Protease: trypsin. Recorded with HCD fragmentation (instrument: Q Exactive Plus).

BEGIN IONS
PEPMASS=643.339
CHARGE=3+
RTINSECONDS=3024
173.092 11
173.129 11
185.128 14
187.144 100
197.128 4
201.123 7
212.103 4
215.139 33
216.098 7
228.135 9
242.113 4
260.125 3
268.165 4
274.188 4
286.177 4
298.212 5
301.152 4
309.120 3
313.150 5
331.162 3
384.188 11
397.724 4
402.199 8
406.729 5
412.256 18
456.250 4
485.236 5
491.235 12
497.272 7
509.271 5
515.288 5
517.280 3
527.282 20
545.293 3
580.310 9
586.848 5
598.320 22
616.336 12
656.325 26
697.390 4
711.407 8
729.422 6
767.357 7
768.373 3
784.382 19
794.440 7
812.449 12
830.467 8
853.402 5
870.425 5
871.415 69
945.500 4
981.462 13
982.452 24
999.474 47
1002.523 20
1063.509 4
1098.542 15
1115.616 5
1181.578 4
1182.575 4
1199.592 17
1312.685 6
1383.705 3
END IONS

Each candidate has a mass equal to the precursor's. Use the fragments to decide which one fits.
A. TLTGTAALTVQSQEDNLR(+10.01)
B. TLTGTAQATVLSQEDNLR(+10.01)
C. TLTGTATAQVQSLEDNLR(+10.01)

Selected: A, TLTGTAALTVQSQEDNLR(+10.01). Looking at matched b and y ions, we get 17 for A, 10 for B and 8 for C.

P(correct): 0.99
Marked peaks:
| m/z | ion |
|---|---|
| 187.144 | a2 |
| 871.415 | y7 |
| 999.474 | y8 |
| 215.139 | b2 |
| 656.325 | y5 |
| 982.452 | y8-NH3 |
| 598.320 | b7-H2O |
| 527.282 | y4 |
| 784.382 | y6 |
| 412.256 | y3 |
| 1199.592 | y10 |
| 1098.542 | y9 |
| 185.128 | y1 |
| 981.462 | y8-H2O |
| 616.336 | b7 |
| 812.449 | b9-H2O |
| 491.235 | y8-H2O^2 |
| 173.092 | internal TA |
| 173.129 | internal TV-CO |
| 228.135 | internal VQ |
| 830.467 | b9 |
| 711.407 | b8-H2O |
| 767.357 | y6-NH3 |
| 216.098 | internal QS |
| 201.123 | internal TV |
| 729.422 | b8 |
| 1312.685 | y11 |
| 853.402 | y7-H2O |
| 509.271 | y4-H2O |
| 298.212 | y2 |
| 301.152 | internal GTAA |
| 197.128 | b2-H2O |
| 242.113 | internal TGT-H2O |
| 456.250 | b5-H2O |
| 268.165 | internal ALT-H2O |
| 286.177 | internal ALT |
| 1182.575 | y10-NH3 |
| 1181.578 | y10-H2O |
| 331.162 | internal TGTA |
| 545.293 | b6 |
| 1383.705 | y12 |
| 260.125 | internal TGT |